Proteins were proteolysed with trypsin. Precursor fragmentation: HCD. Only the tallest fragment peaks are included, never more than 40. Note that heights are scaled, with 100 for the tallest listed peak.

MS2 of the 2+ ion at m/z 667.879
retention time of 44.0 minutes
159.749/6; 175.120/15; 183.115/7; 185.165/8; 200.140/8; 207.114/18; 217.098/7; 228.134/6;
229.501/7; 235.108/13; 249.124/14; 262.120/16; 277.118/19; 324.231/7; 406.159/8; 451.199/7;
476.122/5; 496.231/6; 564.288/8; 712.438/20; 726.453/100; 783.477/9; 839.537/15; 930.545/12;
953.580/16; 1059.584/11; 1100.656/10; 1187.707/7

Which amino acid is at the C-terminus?
It is arginine (R).

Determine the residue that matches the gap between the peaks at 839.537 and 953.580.
The residue matching the gap of 114.043 is asparagine (N), residue mass 114.043.

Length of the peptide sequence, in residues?
11 residues long.

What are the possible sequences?
FSFNLPLLVER, probability 0.99

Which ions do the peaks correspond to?
726.45 (y6); 207.11 (a2); 262.12 (internal FN); 953.58 (y8); 839.54 (y7); 175.12 (y1); 235.11 (b2); 1100.66 (y9); 200.14 (internal NL-CO); 324.23 (internal LPL); 217.10 (b2-H2O); 228.13 (internal NL)